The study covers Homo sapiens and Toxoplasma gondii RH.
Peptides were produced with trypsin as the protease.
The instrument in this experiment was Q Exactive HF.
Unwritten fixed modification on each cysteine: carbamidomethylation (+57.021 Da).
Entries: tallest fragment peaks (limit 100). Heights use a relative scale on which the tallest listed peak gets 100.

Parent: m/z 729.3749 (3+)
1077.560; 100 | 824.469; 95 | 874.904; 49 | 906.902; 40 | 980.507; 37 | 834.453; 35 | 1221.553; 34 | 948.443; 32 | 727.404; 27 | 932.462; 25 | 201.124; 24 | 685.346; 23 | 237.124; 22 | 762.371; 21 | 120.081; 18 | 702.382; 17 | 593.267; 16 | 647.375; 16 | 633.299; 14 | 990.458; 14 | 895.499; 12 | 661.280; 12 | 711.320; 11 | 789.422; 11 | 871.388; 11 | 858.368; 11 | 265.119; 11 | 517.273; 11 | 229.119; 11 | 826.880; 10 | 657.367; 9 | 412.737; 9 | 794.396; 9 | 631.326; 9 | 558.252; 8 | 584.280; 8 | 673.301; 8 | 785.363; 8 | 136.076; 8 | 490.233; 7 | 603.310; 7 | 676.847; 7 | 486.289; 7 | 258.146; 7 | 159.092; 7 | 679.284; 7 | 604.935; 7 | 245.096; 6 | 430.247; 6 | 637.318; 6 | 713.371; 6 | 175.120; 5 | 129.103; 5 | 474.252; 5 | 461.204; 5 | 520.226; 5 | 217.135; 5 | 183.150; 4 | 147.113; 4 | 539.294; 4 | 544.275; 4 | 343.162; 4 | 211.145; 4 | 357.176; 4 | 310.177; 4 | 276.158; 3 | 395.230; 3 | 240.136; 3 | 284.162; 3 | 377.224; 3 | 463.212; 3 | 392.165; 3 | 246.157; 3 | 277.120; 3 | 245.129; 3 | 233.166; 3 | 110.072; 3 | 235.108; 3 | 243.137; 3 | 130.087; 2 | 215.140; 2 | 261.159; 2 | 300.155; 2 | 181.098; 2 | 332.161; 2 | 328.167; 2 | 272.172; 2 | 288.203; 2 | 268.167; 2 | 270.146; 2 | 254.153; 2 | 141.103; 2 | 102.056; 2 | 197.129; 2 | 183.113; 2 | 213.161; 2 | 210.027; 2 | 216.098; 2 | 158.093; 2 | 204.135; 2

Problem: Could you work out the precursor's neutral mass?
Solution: The calculation (m/z − 1.00728) × 3 returns 2185.103 Da.

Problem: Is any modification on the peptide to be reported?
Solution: Modifications to report: none.

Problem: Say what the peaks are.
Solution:
| m/z | ion |
|---|---|
| 102.056 | immonium E |
| 120.081 | immonium F |
| 129.103 | y1-H2O |
| 130.087 | y1-NH3 |
| 147.113 | y1 |
| 159.092 | immonium W |
| 284.162 | VPS internal |
| 332.161 | PSF internal |
| 343.162 | VNE internal |
| 357.176 | NEI internal |
| 395.230 | PPIS internal |
| 412.737 | y7^2 |
| 430.247 | y3 |
| 461.204 | PSFE internal |
| 490.233 | b4 |
| 517.273 | y4 |
| 603.310 | b5 |
| 661.280 | PSFEEA internal |
| 685.346 | b6-NH3 |
| 702.382 | b6 |
| 727.404 | y6 |
| 824.469 | y7 |
| 895.499 | y8 |

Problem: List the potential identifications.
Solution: FVNEIVPSFEEAPPISPWK
Confidence: very likely, 90%
Alternatives: none

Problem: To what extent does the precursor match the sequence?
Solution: The theoretical m/z is 729.3771, which gives an error of -3.1 ppm.

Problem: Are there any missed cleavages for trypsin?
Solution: No missed sites.